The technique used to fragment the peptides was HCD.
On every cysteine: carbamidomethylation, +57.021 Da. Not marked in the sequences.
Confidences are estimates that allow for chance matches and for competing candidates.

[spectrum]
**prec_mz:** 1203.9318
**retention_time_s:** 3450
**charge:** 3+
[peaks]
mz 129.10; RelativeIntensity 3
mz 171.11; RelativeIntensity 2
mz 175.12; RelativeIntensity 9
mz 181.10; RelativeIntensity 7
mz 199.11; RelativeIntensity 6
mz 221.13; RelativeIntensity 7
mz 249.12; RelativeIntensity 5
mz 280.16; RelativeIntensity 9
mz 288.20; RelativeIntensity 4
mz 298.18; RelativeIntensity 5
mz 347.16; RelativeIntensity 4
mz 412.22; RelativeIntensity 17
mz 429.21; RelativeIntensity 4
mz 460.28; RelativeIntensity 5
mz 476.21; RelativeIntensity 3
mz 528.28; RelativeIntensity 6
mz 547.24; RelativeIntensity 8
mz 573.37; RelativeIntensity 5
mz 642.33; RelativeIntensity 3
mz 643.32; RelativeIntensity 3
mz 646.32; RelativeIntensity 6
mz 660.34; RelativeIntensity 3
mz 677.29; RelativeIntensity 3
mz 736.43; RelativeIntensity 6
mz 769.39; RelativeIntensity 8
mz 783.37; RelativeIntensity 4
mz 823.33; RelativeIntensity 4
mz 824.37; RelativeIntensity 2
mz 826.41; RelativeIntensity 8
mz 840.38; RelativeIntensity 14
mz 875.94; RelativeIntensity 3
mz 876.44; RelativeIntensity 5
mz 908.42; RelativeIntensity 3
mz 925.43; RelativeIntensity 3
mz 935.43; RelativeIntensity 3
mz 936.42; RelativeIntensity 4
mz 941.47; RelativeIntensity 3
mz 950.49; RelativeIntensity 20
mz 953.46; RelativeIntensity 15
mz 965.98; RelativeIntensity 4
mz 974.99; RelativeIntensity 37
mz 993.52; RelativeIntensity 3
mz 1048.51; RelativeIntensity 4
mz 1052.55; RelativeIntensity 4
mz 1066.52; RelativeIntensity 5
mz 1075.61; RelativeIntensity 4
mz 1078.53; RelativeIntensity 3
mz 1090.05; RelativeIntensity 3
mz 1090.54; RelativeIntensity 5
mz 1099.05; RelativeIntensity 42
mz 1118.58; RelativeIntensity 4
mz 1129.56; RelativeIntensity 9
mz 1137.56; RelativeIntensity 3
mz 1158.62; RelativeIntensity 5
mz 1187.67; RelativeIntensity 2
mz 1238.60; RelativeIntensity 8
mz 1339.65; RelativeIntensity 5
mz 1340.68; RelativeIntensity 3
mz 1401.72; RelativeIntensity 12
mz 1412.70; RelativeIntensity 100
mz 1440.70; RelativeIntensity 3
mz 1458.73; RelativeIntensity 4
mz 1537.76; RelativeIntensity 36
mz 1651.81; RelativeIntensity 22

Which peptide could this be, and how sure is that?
{"INNEWQDAVSKKTFPTVNPTTGEVIGHVAEGDR": "99%"}

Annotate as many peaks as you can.
| m/z | ion |
|---|---|
| 175.12 | y1 |
| 476.21 | y4 |
| 547.24 | y5 |
| 646.32 | y6 |
| 783.37 | y7 |
| 840.38 | y8 |
| 1052.55 | y10 |
| 1238.60 | y12 |
| 1339.65 | y13 |
| 1440.70 | y14 |
| 1537.76 | y15 |
| 769.39 | y15²⁺ |
| 1651.81 | y16 |
| 826.41 | y16²⁺ |
| 875.94 | y17²⁺ |
| 974.99 | y19²⁺ |
| 1048.51 | y20²⁺ |
| 1099.05 | y21²⁺ |
| 643.32 | b11²⁺ |
| 965.98 | y19-H2O²⁺ |
| 1090.05 | y21-H2O²⁺ |
| 1090.54 | y21-NH3²⁺ |
| 171.11 | int. AV |
| 181.10 | int. PT-H2O |
| 199.11 | int. PT |
| 221.13 | int. TF-CO |
| 249.12 | int. TF |
| 280.16 | int. PTV-H2O |
| 298.18 | int. PTV |
| 412.22 | int. PTVN |
| 876.44 | y17²⁺ 13C |

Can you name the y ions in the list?
y1, y4, y5, y6, y7, y8, y10, y12, y13, y14, y15, y16, y17, y19, y20 and y21.

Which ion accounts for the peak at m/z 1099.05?
For m/z 1099.05, the assignment is y21²⁺: the last 21 residues (TFPTVNPTTGEVIGHVAEGDR), charge 2+.